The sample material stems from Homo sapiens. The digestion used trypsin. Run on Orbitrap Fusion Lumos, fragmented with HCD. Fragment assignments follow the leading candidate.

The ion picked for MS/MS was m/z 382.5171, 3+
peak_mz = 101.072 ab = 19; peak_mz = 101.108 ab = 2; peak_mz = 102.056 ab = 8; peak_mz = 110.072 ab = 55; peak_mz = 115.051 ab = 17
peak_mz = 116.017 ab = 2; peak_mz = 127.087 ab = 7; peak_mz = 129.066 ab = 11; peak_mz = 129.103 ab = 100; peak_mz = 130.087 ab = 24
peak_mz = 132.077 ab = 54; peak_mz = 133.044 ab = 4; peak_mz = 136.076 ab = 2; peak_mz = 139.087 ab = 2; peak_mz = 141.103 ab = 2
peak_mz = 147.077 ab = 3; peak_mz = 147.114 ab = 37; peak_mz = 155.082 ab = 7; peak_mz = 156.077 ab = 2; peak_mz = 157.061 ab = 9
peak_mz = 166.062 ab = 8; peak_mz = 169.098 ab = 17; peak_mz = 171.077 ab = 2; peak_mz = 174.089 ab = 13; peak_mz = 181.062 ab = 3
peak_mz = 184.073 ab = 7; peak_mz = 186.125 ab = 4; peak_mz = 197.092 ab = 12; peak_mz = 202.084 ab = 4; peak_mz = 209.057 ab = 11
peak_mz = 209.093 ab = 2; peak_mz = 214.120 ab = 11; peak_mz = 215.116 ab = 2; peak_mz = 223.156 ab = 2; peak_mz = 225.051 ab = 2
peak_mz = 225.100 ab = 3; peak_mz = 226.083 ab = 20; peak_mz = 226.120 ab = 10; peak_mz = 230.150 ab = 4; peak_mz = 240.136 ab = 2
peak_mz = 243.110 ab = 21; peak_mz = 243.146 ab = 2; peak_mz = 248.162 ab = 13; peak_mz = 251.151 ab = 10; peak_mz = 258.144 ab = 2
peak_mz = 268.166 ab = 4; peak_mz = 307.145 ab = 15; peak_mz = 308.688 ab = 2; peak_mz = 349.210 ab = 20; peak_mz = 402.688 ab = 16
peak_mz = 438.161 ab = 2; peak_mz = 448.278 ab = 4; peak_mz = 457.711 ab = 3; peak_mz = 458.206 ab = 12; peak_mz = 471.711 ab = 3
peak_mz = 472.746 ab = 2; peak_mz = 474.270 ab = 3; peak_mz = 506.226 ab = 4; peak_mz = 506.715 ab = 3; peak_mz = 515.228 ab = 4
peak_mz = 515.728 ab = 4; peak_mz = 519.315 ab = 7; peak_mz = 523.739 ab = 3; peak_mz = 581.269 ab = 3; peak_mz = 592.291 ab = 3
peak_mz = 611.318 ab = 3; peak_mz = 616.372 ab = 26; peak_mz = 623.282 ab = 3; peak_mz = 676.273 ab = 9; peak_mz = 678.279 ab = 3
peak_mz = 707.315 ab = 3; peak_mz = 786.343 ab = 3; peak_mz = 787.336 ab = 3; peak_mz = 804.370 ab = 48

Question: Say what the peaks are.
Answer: [(147.114, "y1"), (307.145, "y2"), (592.291, "y4"), (707.315, "y5"), (804.370, "y6"), (402.688, "y6(2+)"), (523.739, "y8(2+)"), (214.120, "b2"), (129.103, "y1-18"), (130.087, "y1-17"), (457.711, "y7-18(2+)"), (458.206, "y7-17(2+)"), (515.228, "y8-17(2+)"), (197.092, "b2-17"), (186.125, "a2"), (101.072, "Imm-Q"), (101.108, "Imm-K"), (102.056, "Imm-E"), (133.044, "Imm-C(cam)"), (515.728, "y8-17(2+) iso1")]

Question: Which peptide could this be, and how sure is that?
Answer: VNQPDREC[Carbamidomethyl]K (secure)

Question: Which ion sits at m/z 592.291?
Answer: The signal at m/z 592.291 is annotated y4: the last 4 residues (RECK), charge 1+.

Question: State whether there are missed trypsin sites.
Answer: After R6; 1 in total.

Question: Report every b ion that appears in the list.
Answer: b2.

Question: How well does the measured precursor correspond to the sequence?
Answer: 0.0 ppm, based on a calculated m/z of 382.5171.